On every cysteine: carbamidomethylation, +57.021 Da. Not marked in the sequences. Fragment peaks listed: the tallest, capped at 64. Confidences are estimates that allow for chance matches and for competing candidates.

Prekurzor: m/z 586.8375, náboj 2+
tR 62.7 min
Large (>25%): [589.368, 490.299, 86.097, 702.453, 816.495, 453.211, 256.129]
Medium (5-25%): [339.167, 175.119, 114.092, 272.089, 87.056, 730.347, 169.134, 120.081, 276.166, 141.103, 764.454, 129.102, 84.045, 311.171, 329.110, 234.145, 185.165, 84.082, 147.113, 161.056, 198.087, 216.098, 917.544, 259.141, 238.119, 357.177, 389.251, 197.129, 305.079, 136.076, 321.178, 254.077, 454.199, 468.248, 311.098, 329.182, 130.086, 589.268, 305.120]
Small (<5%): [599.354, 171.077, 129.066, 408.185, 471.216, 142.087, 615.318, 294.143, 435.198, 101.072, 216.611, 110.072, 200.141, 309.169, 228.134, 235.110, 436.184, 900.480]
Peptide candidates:
1. (fo)-INTNIVTLTR (highly likely, 90%)
Modified residues: formylation on the N-terminus
Monoisotopic mass: 1171.6561 Da
Precursor mass error: +3.7 ppm
Intensity explained: 61%
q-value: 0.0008
From protein: Fructose-1,6-bisphosphatase (SMACR_03433, A0A8S8ZIH3)
Protein positions: 18-27
Protein's organism: Sordaria macrospora
Residues the ladder does not order: none
Interpreted peaks: {"y1": 175.12, "y2": 276.17, "y3": 389.25, "y4": 490.30, "y5": 589.37, "y6": 702.45, "y7": 816.50, "y8": 917.54, "b1": 142.09, "b2": 256.13, "b3": 357.18, "b4": 471.22, "y2-17": 259.14, "b2-18": 238.12, "b3-18": 339.17, "b4-18": 453.21, "b4-17": 454.20, "a1": 114.09, "a2": 228.13, "a3": 329.18, "internal NT-18": 198.09, "internal NT": 216.10, "imm. L/I": 86.10, "imm. N": 87.06}

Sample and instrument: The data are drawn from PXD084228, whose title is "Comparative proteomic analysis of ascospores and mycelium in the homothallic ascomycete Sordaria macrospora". The origin of the sample is Sordaria macrospora. Sample details: genotype: wild type; medium: SWG medium. The sample was digested using trypsin. Run on Q Exactive HF, fragmented with HCD.